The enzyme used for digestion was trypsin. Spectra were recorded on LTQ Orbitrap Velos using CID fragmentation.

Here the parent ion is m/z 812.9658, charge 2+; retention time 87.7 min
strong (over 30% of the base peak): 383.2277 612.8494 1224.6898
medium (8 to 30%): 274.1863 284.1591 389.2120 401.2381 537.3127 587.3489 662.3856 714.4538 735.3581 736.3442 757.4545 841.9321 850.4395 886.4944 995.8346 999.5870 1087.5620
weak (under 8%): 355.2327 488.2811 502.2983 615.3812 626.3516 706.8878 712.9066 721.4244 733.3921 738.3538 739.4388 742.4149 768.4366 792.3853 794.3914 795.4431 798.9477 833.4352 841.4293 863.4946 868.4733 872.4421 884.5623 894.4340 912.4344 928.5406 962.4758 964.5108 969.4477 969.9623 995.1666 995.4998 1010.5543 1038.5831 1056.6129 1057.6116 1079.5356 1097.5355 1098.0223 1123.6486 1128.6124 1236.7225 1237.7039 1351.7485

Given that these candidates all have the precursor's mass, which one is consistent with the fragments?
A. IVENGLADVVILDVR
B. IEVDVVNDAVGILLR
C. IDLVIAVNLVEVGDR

Answer A: IVENGLADVVILDVR.

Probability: 99%
Interpreted peaks: 274.1863 is y2; 389.2120 is y3; 502.2983 is y4; 615.3812 is y5; 626.3516 is b6; 706.8878 is y13^2; 714.4538 is y6; 794.3914 is b8-H2O; 928.5406 is y8; 999.5870 is y9; 1010.5543 is b10; 1123.6486 is b11; 1236.7225 is b12; 1351.7485 is b13